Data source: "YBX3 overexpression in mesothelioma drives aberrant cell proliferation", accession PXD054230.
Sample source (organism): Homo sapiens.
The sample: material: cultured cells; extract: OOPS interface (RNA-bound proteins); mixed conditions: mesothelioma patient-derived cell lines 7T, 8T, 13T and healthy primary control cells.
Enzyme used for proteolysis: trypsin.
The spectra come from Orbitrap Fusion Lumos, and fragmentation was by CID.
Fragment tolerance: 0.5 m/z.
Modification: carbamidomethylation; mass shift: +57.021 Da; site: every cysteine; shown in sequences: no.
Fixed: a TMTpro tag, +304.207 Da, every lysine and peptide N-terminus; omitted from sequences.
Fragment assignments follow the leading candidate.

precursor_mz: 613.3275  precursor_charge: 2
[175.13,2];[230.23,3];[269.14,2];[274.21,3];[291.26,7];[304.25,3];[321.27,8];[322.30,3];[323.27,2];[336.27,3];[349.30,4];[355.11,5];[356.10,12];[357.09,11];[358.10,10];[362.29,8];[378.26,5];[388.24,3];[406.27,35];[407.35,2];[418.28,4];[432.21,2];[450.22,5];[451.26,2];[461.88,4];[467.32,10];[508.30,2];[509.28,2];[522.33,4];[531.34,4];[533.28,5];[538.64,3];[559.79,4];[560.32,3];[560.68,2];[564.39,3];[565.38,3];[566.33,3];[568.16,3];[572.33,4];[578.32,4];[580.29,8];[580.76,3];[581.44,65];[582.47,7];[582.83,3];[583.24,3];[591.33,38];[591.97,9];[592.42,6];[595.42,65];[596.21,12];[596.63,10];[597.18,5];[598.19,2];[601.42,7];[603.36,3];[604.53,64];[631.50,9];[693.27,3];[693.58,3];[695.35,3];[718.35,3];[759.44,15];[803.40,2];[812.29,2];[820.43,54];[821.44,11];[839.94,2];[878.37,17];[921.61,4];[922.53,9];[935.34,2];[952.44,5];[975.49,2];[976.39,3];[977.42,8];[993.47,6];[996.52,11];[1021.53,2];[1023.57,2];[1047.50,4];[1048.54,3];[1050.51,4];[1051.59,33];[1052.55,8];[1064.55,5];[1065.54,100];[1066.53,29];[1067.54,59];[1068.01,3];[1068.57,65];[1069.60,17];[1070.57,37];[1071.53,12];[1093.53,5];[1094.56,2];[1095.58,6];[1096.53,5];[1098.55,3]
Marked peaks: 175.13 = y1 +R, 304.25 = y2 +E, 467.32 = y3 +Y, 595.42 = y4 +Q, 820.43 = y6 +PQ, 406.27 = b1 +T, 631.50 = b3 +PQ, 759.44 = b4 +Q, 922.53 = b5 +Y, 1051.59 = b6 +E, 450.22 = y3-17, 578.32 = y4-17, 803.40 = y6-17, 378.26 = a1, 603.36 = a3, 604.53 = p-18^2+, 407.35 = b1 iso1, 821.44 = y6 iso1, 1052.55 = b6 iso1
Best candidate: TPQQYER, probability 98%
Modified residues: only the fixed ones | Molecular formula: C47[13C]7H85N13[15N]2O17 | Share of listed intensity explained: 31% | Bonds covered: 5 of 6 | Observed mass: 1224.640 Da | Stretches of unproven order: P2-Q3